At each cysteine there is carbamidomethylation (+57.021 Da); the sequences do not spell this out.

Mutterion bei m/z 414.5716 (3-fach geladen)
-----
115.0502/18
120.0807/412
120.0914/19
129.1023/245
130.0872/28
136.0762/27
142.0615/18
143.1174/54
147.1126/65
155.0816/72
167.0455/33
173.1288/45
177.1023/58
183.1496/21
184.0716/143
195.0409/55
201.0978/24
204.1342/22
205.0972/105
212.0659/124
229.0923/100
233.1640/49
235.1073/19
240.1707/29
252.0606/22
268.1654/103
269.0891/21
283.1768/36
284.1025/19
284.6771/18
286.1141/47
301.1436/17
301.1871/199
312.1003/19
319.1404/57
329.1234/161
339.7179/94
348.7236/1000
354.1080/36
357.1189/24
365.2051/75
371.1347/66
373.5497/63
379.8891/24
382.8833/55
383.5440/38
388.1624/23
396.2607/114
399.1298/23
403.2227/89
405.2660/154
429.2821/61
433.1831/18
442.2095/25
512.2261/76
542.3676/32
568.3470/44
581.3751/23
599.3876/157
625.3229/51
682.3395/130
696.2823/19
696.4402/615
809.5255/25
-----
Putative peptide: NNGFIPGIKPGK, high, 99%
Calculated mass: 1240.6928 Da
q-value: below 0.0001
What each peak is:
-----
115.0502/18 ?
120.0807/412 imm. F
120.0914/19 ?
129.1023/245 y1-H2O
130.0872/28 y1-NH3
136.0762/27 ?
142.0615/18 ?
143.1174/54 ?
147.1126/65 y1
155.0816/72 internal PG
167.0455/33 ?
173.1288/45 ?
177.1023/58 internal GF-CO
183.1496/21 ?
184.0716/143 ?
195.0409/55 ?
201.0978/24 a2
204.1342/22 y2
205.0972/105 internal GF
212.0659/124 b2-NH3
229.0923/100 b2
233.1640/49 ?
235.1073/19 ?
240.1707/29 ?
252.0606/22 ?
268.1654/103 internal IPG
269.0891/21 b3-NH3
283.1768/36 y3-H2O
284.1025/19 ?
284.6771/18 ?
286.1141/47 b3
301.1436/17 ?
301.1871/199 y3
312.1003/19 ?
319.1404/57 internal NGF
329.1234/161 ?
339.7179/94 ?
348.7236/1000 y7++
354.1080/36 ?
357.1189/24 ?
365.2051/75 ?
371.1347/66 ?
373.5497/63 ?
379.8891/24 ?
382.8833/55 ?
383.5440/38 ?
388.1624/23 ?
396.2607/114 internal PGIK
399.1298/23 ?
403.2227/89 ?
405.2660/154 y8++
429.2821/61 y4
433.1831/18 b4
442.2095/25 ?
512.2261/76 ?
542.3676/32 y5
568.3470/44 ?
581.3751/23 ?
599.3876/157 y6
625.3229/51 ?
682.3395/130 ?
696.2823/19 ?
696.4402/615 y7
809.5255/25 y8
-----

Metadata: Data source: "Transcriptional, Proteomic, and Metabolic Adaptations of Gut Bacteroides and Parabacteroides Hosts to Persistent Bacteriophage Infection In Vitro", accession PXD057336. Digestion was done with trypsin. Acquired on Orbitrap Exploris 480 with HCD.